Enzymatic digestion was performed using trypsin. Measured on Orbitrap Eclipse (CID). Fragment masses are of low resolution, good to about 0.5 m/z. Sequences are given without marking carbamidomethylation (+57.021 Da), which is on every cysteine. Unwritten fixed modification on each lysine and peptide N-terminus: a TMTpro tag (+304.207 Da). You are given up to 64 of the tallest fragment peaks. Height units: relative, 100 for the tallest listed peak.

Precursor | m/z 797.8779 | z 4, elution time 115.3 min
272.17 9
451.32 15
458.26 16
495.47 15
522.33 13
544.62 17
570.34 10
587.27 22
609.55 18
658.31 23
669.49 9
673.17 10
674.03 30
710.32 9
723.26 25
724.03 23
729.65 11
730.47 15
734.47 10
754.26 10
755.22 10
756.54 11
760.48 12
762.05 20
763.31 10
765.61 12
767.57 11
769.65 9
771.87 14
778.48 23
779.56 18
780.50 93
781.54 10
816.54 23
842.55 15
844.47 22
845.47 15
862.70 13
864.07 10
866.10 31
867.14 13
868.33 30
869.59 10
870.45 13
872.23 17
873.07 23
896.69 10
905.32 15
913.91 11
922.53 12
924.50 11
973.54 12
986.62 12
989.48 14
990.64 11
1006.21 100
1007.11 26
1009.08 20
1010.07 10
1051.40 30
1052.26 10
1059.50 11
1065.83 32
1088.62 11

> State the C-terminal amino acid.
Arginine, symbol R.

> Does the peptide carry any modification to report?
No modifications to list.

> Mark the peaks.
y2+ (272.17); y4+ (458.26); y5+ (587.27); y6+ (658.31); y7+ (844.47); y9+ (1059.50); y18++ (986.62); b5+ (989.48); b6+ (1088.62); b8++ (674.03); b12++ (866.10); b15++ (1009.08); b16++ (1065.83); b3-H2O+ (710.32); y7+ isotope (845.47)

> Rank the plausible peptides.
MYENFVEEVDAVDNGISQWAEGEPR
Confidence in the match: confident

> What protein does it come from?
MYG1 exonuclease (MYG1, Q9HB07), residues 164 to 188.